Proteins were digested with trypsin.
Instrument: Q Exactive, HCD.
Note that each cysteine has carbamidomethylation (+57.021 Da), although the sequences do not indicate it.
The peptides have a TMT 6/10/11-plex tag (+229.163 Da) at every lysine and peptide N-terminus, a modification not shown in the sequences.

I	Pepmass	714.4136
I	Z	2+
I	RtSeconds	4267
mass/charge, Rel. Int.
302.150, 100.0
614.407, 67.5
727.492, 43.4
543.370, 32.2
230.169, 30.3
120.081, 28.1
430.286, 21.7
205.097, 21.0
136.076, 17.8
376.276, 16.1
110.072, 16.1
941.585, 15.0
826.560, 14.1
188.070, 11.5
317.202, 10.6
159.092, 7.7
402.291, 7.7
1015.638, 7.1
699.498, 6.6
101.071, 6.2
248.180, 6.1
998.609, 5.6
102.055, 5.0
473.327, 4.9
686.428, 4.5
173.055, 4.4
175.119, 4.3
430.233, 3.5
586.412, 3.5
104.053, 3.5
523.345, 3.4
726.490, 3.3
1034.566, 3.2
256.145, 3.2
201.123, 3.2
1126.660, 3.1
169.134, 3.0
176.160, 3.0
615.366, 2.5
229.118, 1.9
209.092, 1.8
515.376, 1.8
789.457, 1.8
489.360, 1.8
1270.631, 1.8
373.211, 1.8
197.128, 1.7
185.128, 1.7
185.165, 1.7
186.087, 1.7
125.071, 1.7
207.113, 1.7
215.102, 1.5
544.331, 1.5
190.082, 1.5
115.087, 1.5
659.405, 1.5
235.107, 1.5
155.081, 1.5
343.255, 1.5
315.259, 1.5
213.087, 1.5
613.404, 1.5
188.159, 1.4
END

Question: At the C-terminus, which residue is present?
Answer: Tryptophan, symbol W.

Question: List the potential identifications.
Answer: SILALVDGQPW [very likely, 90%]

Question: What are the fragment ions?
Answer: [(101.071, "Imm-Q"), (159.092, "Imm-W"), (173.055, "int. DG"), (185.128, "int. LA"), (186.087, "int. GQ"), (205.097, "y1"), (215.102, "int. VD"), (230.169, "tag ion"), (302.150, "y2"), (317.202, "b1"), (402.291, "a2"), (430.286, "b2"), (515.376, "a3"), (543.370, "b3"), (586.412, "a4"), (614.407, "b4"), (699.498, "a5"), (727.492, "b5"), (826.560, "b6"), (941.585, "b7"), (998.609, "b8"), (1126.660, "b9")]

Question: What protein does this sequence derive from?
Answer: Large ribosomal subunit protein mL39 (MRPL39, Q9NYK5), residues 103 to 113.